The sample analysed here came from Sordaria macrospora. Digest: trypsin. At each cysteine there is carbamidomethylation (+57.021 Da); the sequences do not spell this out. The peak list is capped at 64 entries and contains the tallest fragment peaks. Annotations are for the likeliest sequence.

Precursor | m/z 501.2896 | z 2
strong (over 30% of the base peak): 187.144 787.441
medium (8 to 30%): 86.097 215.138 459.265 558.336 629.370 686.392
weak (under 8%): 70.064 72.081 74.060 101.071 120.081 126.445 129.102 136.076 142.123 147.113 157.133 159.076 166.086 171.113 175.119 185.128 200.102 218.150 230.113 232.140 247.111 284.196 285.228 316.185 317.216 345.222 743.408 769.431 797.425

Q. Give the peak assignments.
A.
175.119: y1 +R
232.140: y2 +G
345.222: y3 +L
459.265: y4 +N
558.336: y5 +V
629.370: y6 +A
686.392: y7 +G
787.441: y8 +T
215.138: b2 +TI
316.185: b3 +T
769.431: y8-H2O
74.060: a1
187.144: a2
159.076: int TG
171.113: int AV
230.113: int TGA
72.081: Imm-V
86.097: Imm-L/I

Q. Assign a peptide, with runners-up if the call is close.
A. TITGAVNLGR
Match confidence: near certain, 99%
Competing matches: n/a